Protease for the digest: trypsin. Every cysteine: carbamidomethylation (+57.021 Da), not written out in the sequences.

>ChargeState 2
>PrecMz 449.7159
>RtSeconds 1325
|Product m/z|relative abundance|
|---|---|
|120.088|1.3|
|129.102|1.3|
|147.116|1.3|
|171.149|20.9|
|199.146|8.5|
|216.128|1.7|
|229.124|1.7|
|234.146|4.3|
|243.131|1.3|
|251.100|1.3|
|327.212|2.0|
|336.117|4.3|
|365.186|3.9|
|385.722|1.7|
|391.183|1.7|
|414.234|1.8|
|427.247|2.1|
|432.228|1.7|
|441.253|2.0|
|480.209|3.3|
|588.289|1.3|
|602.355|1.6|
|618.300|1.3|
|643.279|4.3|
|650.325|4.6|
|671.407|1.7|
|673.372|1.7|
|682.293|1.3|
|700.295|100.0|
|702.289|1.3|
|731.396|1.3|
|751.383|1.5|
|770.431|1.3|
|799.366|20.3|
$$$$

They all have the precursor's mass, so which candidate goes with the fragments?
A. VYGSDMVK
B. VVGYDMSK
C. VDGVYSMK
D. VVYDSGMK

Option: B; peptide: VVGYDMSK.

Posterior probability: 90%
Ion assignments:
147.116,y1
234.146,y2
365.186,y3
480.209,y4
643.279,y5
700.295,y6
799.366,y7
199.146,b2
129.102,y1-H2O
216.128,y2-H2O
682.293,y6-H2O
391.183,y7-H2O²⁺
171.149,a2
336.117,int GYD